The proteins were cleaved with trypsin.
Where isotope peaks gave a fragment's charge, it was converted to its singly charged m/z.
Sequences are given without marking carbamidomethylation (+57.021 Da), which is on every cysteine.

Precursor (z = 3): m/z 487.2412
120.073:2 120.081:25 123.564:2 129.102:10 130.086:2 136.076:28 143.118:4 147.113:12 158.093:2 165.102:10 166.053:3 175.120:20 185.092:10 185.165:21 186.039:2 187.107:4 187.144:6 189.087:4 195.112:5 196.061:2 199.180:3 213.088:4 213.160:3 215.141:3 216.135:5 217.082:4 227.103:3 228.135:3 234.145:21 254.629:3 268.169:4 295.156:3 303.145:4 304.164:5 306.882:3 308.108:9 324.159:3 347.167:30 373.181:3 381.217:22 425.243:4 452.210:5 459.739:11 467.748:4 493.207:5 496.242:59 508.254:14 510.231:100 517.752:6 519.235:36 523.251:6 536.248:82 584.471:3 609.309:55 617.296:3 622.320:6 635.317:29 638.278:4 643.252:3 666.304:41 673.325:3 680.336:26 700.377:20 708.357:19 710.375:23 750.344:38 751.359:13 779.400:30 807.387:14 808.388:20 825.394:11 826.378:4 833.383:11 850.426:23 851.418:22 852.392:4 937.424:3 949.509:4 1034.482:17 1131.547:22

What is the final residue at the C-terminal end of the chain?
That is lysine (K).

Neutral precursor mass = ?
The m/z less the proton mass (1.00728), all multiplied by 3, is 1458.702 Da.

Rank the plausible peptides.
YRSEVDTLDFSK (prob. 0.99)

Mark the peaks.
536.248 is b4, 496.242 is y4, 750.344 is b6, 635.317 is b5, 136.076 is immonium Y, 120.081 is immonium F, 710.375 is y6, 381.217 is y3, 234.145 is y2, 807.387 is y7-18, 508.254 is a4, 147.113 is y1, 833.383 is b7-18, 825.394 is y7, 129.102 is y1-18, 216.135 is y2-18, 303.145 is b2-17, 130.086 is y1-17

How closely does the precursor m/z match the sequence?
A theoretical m/z of 487.2403 puts the error at +1.8 ppm.

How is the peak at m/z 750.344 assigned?
The ion b6 gives the peak at m/z 750.344; it corresponds to the first 6 residues (YRSEVD), charge 1+.